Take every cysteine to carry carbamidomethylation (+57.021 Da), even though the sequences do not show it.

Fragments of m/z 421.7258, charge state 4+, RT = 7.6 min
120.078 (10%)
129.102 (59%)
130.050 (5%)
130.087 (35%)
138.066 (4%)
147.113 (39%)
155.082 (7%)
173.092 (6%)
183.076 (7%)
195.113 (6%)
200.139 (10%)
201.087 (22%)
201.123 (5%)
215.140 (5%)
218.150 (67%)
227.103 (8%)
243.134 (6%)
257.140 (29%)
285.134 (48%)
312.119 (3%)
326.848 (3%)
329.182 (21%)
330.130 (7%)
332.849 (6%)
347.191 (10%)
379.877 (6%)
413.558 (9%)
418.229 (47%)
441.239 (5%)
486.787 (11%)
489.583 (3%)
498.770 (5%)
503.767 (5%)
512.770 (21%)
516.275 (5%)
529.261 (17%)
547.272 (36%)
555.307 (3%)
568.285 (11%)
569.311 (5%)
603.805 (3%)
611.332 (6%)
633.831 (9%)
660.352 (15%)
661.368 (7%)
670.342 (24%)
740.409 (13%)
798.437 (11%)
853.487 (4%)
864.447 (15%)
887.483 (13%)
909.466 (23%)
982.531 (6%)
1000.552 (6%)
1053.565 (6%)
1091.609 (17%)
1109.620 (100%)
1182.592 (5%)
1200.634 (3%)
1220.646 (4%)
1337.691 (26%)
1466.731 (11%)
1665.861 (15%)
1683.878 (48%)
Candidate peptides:
  HFTQRKPELEAEAK (secure, 99%)
Monoisotopic mass: 1682.8740 Da
Mass error: +0.0 ppm
Share of listed intensity explained: 69%
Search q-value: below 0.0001
From protein: Glycosyl transferase family 1 domain-containing protein (SMACR_05699, A0A8S8ZNX9)
Residues: 867-880
Organism: Sordaria macrospora
Observed mass: 1682.874 Da
Peak identities: immonium F at 120.078 | y(1)-18 at 129.102 | y(1)-17 at 130.087 | y(1) at 147.113 | internal EA-28 at 173.092 | internal EA-18 at 183.076 | y(2)-18 at 200.139 | internal EA at 201.087 | y(2)-17 at 201.123 | internal EL-28 at 215.140 | y(2) at 218.150 | internal PE at 227.103 | internal EL at 243.134 | a(2) at 257.140 | b(2) at 285.134 | internal EAE-18 at 312.119 | y(3)-18 at 329.182 | internal EAE at 330.130 | y(3) at 347.191 | b(9)^3+ at 379.877 | y(4) at 418.229 | b(12)^3+ at 489.583 | y(9)-18^2+ at 498.770 | b(8)-18^2+ at 503.767 | b(8)^2+ at 512.770 | y(13)^3+ at 516.275 | y(5)-18 at 529.261 | y(5) at 547.272 | b(9)^2+ at 569.311 | b(10)^2+ at 633.831 | y(6) at 660.352 | b(5) at 670.342 | b(6) at 798.437 | b(11) at 1337.691 | b(12) at 1466.731 | precursor at 1683.878

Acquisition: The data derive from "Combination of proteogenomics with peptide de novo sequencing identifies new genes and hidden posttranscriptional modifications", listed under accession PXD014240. Organism(s): Sordaria macrospora. Conditions of this sample: strain: R19027 (wild type); genotype: wild type; genome: PRJNA391581; material: mycelium; time: 7 days; medium: BMM liquid medium; method: trypsin digestion, pH 8. Proteolysis was carried out with trypsin.